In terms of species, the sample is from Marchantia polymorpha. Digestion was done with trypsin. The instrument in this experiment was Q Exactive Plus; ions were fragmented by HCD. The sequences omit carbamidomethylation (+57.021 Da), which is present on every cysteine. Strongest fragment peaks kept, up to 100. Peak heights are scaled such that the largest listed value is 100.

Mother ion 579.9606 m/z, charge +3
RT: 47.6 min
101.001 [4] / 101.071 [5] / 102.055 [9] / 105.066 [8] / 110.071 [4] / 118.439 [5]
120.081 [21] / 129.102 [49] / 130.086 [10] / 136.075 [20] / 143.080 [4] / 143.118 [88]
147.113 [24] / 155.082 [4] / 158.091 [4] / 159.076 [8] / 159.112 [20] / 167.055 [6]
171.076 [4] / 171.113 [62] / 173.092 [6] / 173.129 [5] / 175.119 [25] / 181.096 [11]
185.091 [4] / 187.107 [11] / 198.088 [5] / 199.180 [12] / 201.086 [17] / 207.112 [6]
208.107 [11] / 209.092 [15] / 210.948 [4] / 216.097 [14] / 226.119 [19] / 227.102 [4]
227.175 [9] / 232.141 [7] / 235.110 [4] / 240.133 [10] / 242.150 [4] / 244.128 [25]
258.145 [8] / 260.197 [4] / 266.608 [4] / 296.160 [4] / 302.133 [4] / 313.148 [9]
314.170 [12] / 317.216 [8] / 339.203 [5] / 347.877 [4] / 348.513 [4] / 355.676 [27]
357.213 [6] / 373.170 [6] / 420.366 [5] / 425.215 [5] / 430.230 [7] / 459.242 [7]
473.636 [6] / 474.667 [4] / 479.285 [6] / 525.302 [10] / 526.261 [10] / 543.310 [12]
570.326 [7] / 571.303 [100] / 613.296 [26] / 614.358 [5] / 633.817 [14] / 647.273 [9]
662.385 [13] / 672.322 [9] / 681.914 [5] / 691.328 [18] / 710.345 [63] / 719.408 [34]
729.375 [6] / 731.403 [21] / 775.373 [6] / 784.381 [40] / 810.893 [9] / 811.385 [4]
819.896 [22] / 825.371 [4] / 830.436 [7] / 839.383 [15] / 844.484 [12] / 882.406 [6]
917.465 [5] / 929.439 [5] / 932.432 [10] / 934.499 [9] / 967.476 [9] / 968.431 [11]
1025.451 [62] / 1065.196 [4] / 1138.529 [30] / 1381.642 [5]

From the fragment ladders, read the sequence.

In neutral form, the 3+ precursor at m/z 579.9606 has a mass of 1736.860 Da.

From the C-terminus, the y series, with water plus one proton (19.018) as its origin:
y1 175.119: +156.101 = R
y3 425.215: +250.096 = a mass that would fit S + Y
y4 526.261: +101.046 = T
y5 613.296: +87.035 = S
y6 710.345: +97.049 = P
y7 839.383: +129.038 = E
y8 968.431: +129.048 = E
y9 1025.451: +57.020 = G
y10 1138.529: +113.078 = L/I
y12 1381.642: +243.113 = a mass that would fit D + K, or G + W
Final y -> MH+: 356.23 = a gap that this step does not resolve

b series, N-terminal end first, starting from the mass of a proton (1.007):
b2 171.113: +170.106 = a mass that would fit A + V, or G + L/I
b3 258.145: +87.032 = S
b4 357.213: +99.068 = V

So far the sequence reads {170.106}SV{243.113}LGEEPST{250.096}R, with masses in place of the unread parts. Mass does not tell L from I, so L stands for either.

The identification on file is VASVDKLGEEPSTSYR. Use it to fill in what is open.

VA accounts for the 170.106 gap (calc. 170.106).
DK accounts for the 243.113 gap (calc. 243.122).
SY accounts for the 250.096 gap (calc. 250.095).
Total: 1736.858 Da calculated, 1736.860 Da from the precursor.

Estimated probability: 99%
Interpreted peaks:
143.118: a(2)
710.345: y(6)
171.113: b(2)
1025.451: y(9)
784.381: y(14)++
1138.529: y(10)
355.676: y(6)++
613.296: y(5)
175.119: y(1)
244.128: int. DK
819.896: y(15)++
136.075: imm(Y)
159.112: int. SV-CO
691.328: y(12)++
839.383: y(7)
209.092: int. EP-H2O
633.817: y(11)++
187.107: int. SV
968.431: y(8)
526.261: y(4)
240.133: b(3)-H2O
810.893: y(15)-H2O++
102.055: imm(E)
159.076: int. AS
258.145: b(3)
430.230: int. SVDK
357.213: b(4)
775.373: y(14)-H2O++
373.170: int. ASVD
339.203: b(4)-H2O
1381.642: y(12)
425.215: y(3)
227.102: int. EP
302.133: int. SVD
158.091: y(1)-NH3
811.385: y(15)-NH3++
185.091: int. PS
Probably mixed in: QPSQGPTFGIK (2+, m/z 580.31): y(1) 147.113, b(2) 226.119, y(2) 260.197, b(3) 313.148, y(3) 317.216, y(6) 662.385, y(7) 719.408, y(9) 934.499